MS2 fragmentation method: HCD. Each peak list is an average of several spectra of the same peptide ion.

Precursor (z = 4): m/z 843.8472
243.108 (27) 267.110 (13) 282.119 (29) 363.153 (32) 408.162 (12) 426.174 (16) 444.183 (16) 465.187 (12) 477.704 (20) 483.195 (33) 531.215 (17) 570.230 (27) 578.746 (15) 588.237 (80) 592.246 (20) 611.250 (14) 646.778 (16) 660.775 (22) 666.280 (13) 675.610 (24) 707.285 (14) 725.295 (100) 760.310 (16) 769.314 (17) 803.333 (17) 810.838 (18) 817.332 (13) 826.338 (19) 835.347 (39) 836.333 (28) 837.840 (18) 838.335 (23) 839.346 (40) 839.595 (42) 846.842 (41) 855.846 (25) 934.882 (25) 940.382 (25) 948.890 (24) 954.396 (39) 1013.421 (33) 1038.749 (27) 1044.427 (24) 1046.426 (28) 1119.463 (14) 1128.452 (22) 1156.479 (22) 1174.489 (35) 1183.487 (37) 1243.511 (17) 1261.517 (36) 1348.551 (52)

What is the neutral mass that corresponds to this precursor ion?
That works out to 3371.360 Da: (m/z − 1.00728) × 4.

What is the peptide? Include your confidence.
1) HGSGSGQSSGFGHHESSSWQSSGYTQHGSGSGHS [99%]

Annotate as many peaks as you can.
y8 = 725.295; y7 = 588.237; y14 = 1348.551; precursor-17^4 = 839.595; b18-18^2 = 846.842; precursor-18^4 = 839.346; y9-18 = 835.347; y10 = 954.396; b13 = 1183.487; y13 = 1261.517; y12 = 1174.489; b6 = 483.195; y8^2 = 363.153; b3 = 282.119; b12 = 1046.426; y9-17 = 836.333; y2 = 243.108; y7-18 = 570.230; b18^2 = 855.846; b20^3 = 675.610; b19^2 = 948.890; y12-18 = 1156.479; b23^2 = 1128.452; b14^2 = 660.775; y10^2 = 477.704; b13^2 = 592.246; y6 = 531.215; y13-18 = 1243.511; y5 = 444.183; b5 = 426.174; y12-18^2 = 578.746; b7 = 611.250; y8-18 = 707.285; int(HE) = 267.110; b6-18 = 465.187; b5-18 = 408.162

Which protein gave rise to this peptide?
Hornerin (HRNR, Q86YZ3), residues 1861 to 1894.

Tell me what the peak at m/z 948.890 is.
The signal at m/z 948.890 corresponds to b19^2, namely the first 19 residues (HGSGSGQSSGFGHHESSSW), charge 2+.